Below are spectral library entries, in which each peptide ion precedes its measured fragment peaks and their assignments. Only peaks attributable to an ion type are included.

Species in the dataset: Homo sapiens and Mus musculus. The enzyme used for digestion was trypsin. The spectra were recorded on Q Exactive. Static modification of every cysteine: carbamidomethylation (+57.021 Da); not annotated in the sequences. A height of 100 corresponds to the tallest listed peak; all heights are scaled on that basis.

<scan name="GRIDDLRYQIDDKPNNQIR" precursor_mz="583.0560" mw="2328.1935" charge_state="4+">
<mzs>795.407 794.908 741.399 730.859 724.371 673.346 644.346 615.830 591.651 579.052 578.802 578.554 561.309 559.286 557.267 530.303 492.763 442.240 435.247 416.259 413.727 371.204 362.691 244.129 212.102 197.102 175.119</mzs>
<intensities>33 29 86 54 7 50 36 6 66 15 16 5 5 16 100 20 19 14 7 7 6 45 10 5 6 7 24</intensities>
<ion>"b13++ isotope" "b13++" "y6" "b12++" "y6-NH3" "b11++" "y5" "b10++" "y14+++" "prec-NH3++++ isotope" "prec-NH3++++" "prec-H2O++++" "int(LRYQ)" "b9++" "b5" "y4" "y8++" "b4" "y7++" "y3" "b7++" "y6++" "y6-NH3++" "int(DK)" "int(PN)" "b2-NH3" "y1"</ion>
</scan>
Est. probability: 99%

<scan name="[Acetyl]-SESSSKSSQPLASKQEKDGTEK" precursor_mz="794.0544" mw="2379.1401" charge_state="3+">
<mzs>1430.746 1220.599 1149.571 1062.532 1061.535 1053.002 1018.023 1009.509 974.502 973.971 950.406 934.446 930.983 917.424 916.446 867.444 866.936 857.943 806.387 788.385 788.050 715.881 708.027 677.343 610.811 575.288 549.248 524.233 434.222 415.148 346.123 328.113 287.170 259.091 241.081 216.134</mzs>
<intensities>10 21 29 22 17 10 14 9 15 10 41 22 11 16 10 39 20 13 16 100 53 40 26 14 10 14 11 10 30 9 16 10 10 13 27 11</intensities>
<ion>"y13" "y11" "y10" "y9" "y20++" "b20++" "y19++" "y19-NH3++" "y18++" "b18++" "b9" "y8" "y17++" "y8-NH3" "b17++" "y16++ isotope" "y16++" "y16-H2O++" "y7" "prec-NH3+++" "prec-H2O+++" "y13++" "y20+++" "y6" "y11++" "y10++" "y5" "b10++" "y4" "b4-H2O" "b3" "b3-H2O" "int(ASK)" "b2" "b2-H2O" "int(SK)"</ion>
</scan>
Est. probability: 99%

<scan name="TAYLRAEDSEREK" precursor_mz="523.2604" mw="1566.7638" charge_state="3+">
<mzs>963.436 734.368 733.868 724.864 698.347 689.833 689.348 648.332 616.815 608.304 560.277 432.255 324.670 173.092 155.081 147.113 145.097 136.076 130.087 129.102</mzs>
<intensities>3 38 38 4 100 14 4 7 28 4 5 5 6 20 3 4 67 26 3 18</intensities>
<ion>"y8" "y12++ isotope" "y12++" "y12-H2O++" "y11++" "y11-NH3++" "y11-H2O++" "y5" "y10++" "y10-NH3++" "y9++" "y3" "y5++" "b2" "b2-H2O" "y1" "a2" "imm(Y)" "y1-NH3" "y1-H2O"</ion>
</scan>
Est. probability: 99%

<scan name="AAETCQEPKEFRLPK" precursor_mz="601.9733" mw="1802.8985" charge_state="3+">
<mzs>1014.603 866.931 831.915 831.412 822.910 822.406 766.890 716.367 660.417 244.165 147.112 143.081 133.043 130.086 129.102</mzs>
<intensities>39 13 43 33 31 23 47 26 10 16 20 55 17 13 100</intensities>
<ion>"y8" "y14++" "y13++ isotope" "y13++" "y13-NH3++" "y13-H2O++" "y12++" "y11++" "y5" "y2" "y1" "b2" "imm(C(cam))" "y1-NH3" "y1-H2O"</ion>
</scan>
Est. probability: 99%

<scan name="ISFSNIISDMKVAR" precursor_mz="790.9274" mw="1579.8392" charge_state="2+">
<mzs>1233.660 1146.628 1032.585 919.501 806.418 734.385 719.385 690.868 617.330 604.361 549.266 532.243 531.255 349.150 345.224 330.180 315.166 246.156 235.108 201.123 175.119 173.128 120.081</mzs>
<intensities>24 22 23 90 58 15 11 14 17 21 14 9 12 11 8 10 7 8 10 16 23 9 100</intensities>
<ion>"y11" "y10" "y9" "y8" "y7" "y13++" "y6" "y12++" "y11++" "y5" "b5" "b5-NH3" "b5-H2O" "int(FSN)" "y3" "b3-H2O" "int(SNI)" "y2" "int(SF)" "b2" "y1" "a2" "imm(F)"</ion>
</scan>
Est. probability: 99%